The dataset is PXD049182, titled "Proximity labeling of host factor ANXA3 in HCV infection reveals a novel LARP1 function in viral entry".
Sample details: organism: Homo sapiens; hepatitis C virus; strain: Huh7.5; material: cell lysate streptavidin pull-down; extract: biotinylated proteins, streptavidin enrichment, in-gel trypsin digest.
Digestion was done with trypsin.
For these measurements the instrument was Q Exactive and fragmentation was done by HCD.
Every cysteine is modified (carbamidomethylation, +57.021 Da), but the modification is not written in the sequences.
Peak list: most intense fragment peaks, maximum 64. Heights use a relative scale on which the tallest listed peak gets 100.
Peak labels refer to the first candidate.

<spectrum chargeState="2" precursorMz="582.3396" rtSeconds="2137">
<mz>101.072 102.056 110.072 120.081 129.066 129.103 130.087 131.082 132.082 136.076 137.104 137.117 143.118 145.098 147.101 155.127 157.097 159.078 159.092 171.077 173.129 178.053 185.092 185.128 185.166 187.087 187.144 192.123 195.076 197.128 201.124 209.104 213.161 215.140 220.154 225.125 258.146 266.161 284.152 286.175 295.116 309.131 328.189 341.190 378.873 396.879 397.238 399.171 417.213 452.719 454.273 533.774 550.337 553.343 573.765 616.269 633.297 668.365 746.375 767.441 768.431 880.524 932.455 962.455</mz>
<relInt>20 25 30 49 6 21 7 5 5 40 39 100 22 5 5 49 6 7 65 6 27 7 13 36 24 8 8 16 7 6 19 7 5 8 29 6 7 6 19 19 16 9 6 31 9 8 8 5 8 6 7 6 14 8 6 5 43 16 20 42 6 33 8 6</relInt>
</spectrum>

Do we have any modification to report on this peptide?
Yes, report oxidation on M1, a heavy SILAC label on K2 and a heavy SILAC label on K10.

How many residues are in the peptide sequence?
A total of 10 residues.

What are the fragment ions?
155.13 (y1); 341.19 (y3); 454.27 (y4); 553.34 (y5); 668.37 (y6); 767.44 (y7); 880.52 (y8); 284.15 (b2); 397.24 (b3); 137.12 (y1-H2O); 266.16 (y2-H2O); 220.15 (b2-CH4SO); 550.34 (precursor-CH4SO^2+); 102.06 (Imm-E)

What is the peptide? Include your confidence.
M(ox)K(+8)IVDVIGEK(+8)
Confidence: 99%

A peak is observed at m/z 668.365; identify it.
m/z 668.365: y6, the last 6 residues (DVIGEK), charge 1+.

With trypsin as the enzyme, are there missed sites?
None were missed.

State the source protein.
cAMP-dependent protein kinase type II-alpha regulatory subunit (PRKAR2A, P13861, Homo sapiens), residues 271 to 280.